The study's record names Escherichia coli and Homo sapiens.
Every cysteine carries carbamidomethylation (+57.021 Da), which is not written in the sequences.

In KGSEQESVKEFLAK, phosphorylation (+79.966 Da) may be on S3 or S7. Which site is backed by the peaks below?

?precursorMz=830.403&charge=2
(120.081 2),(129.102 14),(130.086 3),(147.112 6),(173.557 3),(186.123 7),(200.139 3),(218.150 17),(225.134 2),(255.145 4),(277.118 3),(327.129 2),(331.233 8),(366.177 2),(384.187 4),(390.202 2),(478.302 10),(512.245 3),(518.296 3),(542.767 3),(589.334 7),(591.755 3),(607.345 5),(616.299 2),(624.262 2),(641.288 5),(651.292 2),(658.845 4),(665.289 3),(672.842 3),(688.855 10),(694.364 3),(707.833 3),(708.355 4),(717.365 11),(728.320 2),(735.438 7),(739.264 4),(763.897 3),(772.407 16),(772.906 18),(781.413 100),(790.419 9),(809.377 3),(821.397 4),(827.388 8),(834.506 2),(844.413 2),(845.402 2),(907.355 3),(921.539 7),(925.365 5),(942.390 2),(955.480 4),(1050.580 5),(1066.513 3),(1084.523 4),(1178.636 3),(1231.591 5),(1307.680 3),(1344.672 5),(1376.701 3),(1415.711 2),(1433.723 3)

Answer: S3 (KGS[Phospho]EQESVKEFLAK). Judged by b6 at 739.264, y8 at 921.539 and y9 at 1050.580, the fit is to S3 and not to S7.

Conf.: 99%
Peak labels: {"y1 +K": 147.11, "y2 +A": 218.15, "y3 +L": 331.23, "y4 +F": 478.30, "y5 +E": 607.35, "y6 +K": 735.44, "y7 +V": 834.51, "y8 +S": 921.54, "y9 +E": 1050.58, "y10 +Q": 1178.64, "y11 +E": 1307.68, "b2 +KG": 186.12, "b6": 739.26, "b8 +SV": 925.37, "b10^2 +KE": 591.76, "b11^2 +F": 665.29, "y1-18": 129.10, "y1-17": 130.09, "y2-18": 200.14, "y5-18": 589.33, "y12-98": 1376.70, "y12-98^2": 688.86, "y13-98": 1433.72, "y13-98^2": 717.37, "b3-98": 255.15, "b4-98": 384.19, "b5-98": 512.25, "b6-98": 641.29, "b7-98": 728.32, "b8-98": 827.39, "b8-18": 907.36, "b9-98": 955.48, "b10-98": 1084.52, "b10-98^2": 542.77, "b11-98": 1231.59, "b11-98^2": 616.30, "b12-98": 1344.67, "b12-98^2": 672.84, "b13-98": 1415.71, "b13-98^2": 708.36, "precursor-98^2": 781.41, "precursor-18^2": 821.40, "internal EF": 277.12, "internal EFL": 390.20, "internal KEFL": 518.30, "imm F": 120.08}